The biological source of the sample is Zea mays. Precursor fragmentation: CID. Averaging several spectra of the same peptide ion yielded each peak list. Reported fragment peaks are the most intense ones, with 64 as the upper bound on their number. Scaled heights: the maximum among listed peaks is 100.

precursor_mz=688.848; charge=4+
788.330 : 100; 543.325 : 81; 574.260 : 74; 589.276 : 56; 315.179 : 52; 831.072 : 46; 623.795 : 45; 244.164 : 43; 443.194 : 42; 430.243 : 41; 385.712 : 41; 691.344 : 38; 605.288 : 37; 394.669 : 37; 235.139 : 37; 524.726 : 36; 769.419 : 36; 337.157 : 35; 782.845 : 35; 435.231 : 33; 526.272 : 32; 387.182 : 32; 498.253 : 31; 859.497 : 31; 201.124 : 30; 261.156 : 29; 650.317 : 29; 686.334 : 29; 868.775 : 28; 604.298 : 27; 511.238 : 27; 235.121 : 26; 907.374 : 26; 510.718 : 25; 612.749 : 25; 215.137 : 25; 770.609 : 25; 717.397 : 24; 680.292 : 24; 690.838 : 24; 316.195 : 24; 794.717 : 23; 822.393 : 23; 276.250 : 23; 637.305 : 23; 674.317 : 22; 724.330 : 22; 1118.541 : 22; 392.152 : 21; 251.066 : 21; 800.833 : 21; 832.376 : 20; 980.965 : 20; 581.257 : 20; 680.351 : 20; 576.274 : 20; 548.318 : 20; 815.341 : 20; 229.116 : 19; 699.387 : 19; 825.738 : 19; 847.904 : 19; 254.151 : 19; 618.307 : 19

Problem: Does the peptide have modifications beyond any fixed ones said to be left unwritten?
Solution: Reportable modification: yes; oxidation on M6 and oxidation on M14.

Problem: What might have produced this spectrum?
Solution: RPASNM[Oxidation]DPYVVTSM[Oxidation]IAETTIIWKP (98%)

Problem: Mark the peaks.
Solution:
244.164 y2
337.157 b6(2+)
394.669 b7(2+)
430.243 y3
443.194 b8(2+)
524.726 b9(2+)
526.272 b5
543.325 y4
574.260 b10(2+)
623.795 b11(2+)
674.317 b12(2+)
724.330 b7-CH4SO
782.845 b14-NH3(2+)
788.330 b7